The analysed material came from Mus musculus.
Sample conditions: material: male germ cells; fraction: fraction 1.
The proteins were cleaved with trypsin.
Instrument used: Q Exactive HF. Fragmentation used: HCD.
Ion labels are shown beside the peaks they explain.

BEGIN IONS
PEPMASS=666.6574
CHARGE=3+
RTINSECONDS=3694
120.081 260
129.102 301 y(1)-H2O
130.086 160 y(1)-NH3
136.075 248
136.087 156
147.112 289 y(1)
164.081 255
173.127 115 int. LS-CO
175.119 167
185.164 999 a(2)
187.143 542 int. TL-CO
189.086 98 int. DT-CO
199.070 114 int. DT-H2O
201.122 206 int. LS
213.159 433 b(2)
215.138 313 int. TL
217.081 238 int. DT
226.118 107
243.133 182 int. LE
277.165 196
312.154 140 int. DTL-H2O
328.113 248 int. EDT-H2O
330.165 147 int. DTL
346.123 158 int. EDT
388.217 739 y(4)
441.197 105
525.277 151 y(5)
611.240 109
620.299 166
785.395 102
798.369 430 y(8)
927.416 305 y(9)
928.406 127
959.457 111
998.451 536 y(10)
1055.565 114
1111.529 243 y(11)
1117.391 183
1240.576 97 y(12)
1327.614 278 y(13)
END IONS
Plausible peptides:
* VLEDTLSELAEGSEHPGSK (secure)
Mods: none | Chemical formula: C84H136N22O34 | Monoisotopic mass: 1996.9589 Da | Precursor mass error: -4.3 ppm | Intensity explained: 76% | Bonds covered: 10 of 18 | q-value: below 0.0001 | Protein match: Calcineurin-binding protein cabin-1 (Cabin1, G3X8Q1) | Location: 1659-1677 | Species: Mus musculus | Stretches of unproven order: V1-L2, E3-L6, G12-E14, P16-S18